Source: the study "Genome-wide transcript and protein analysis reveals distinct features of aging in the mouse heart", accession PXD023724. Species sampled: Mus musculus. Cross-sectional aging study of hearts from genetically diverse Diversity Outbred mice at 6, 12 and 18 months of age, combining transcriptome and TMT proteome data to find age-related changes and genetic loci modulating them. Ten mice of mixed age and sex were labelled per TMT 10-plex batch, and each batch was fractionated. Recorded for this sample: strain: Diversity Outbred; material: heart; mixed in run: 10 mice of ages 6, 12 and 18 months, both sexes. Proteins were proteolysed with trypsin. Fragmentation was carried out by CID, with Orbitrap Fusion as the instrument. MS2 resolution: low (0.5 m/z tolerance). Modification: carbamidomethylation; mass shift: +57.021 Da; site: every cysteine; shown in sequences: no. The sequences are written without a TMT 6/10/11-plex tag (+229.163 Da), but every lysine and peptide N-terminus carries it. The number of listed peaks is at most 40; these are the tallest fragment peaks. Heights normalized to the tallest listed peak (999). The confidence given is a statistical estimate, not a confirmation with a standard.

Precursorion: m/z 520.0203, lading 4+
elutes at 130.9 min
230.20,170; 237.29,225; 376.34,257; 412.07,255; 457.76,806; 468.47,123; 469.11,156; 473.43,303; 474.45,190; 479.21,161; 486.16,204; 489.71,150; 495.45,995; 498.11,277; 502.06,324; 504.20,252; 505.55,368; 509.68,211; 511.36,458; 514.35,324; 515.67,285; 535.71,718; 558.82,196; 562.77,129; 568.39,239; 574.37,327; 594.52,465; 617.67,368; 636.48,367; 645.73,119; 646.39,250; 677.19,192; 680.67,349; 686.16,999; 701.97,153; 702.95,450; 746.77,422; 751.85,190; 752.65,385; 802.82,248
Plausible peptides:
#1 NNGAGYFLEHLAFK with a calcium ion in place of two protons (+37.947 Da) (unlocalised): 90%
Source protein: Cytochrome b-c1 complex subunit 1, mitochondrial (Uqcrc1, Q9CZ13)
Species: Mus musculus
Precursor neutral mass: 2076.052 Da
Fragment ions:
y1	376.34
b7-H2O++	468.47
y9+++	479.21
y7++	562.77
b4-H2O	568.39
y3	594.52
b9++	617.67
y8++	636.48
b10++	686.16
y10++	746.77